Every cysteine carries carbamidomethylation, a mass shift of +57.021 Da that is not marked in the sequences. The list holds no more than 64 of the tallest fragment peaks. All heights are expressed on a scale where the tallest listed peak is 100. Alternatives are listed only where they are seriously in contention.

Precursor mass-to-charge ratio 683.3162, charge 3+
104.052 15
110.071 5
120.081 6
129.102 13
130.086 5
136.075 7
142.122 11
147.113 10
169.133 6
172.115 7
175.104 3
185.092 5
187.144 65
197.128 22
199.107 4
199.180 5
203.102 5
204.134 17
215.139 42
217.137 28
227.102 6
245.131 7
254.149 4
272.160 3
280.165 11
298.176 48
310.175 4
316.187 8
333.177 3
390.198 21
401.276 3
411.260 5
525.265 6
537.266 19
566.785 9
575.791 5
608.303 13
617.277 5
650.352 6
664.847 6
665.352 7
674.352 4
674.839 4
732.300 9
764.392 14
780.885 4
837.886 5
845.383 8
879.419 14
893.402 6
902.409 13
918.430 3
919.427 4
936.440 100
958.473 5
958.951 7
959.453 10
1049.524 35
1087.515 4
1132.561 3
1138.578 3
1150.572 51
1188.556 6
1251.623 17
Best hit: MLENEDKTELIDCFYK - 99%
Modifications: only the fixed ones
Calculated monoisotopic mass: 2046.9278 Da
Precursor error: -0.5 ppm
Matched intensity: 20%
Backbone bonds with an ion: 10 of 15
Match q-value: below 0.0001
Order not fixed by the main ion series: N4-K7, I11-D12, C13-F14
Assigned peaks:
ion	m/z
immonium M	104.052
immonium F	120.081
y1-H2O	129.102
y1-NH3	130.086
immonium Y	136.075
y1	147.113
a2	217.137
b2	245.131
y2	310.175
y4	617.277
y13²⁺	837.886
y6	845.383
y14-H2O²⁺	893.402
y14²⁺	902.409
y7	958.473
y15²⁺	958.951
y15²⁺ 13C	959.453
y8	1087.515
y9	1188.556

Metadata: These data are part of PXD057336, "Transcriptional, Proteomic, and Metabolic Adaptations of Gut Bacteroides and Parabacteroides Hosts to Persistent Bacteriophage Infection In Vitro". Proteins were proteolysed with trypsin. Setup: Orbitrap Exploris 480, HCD.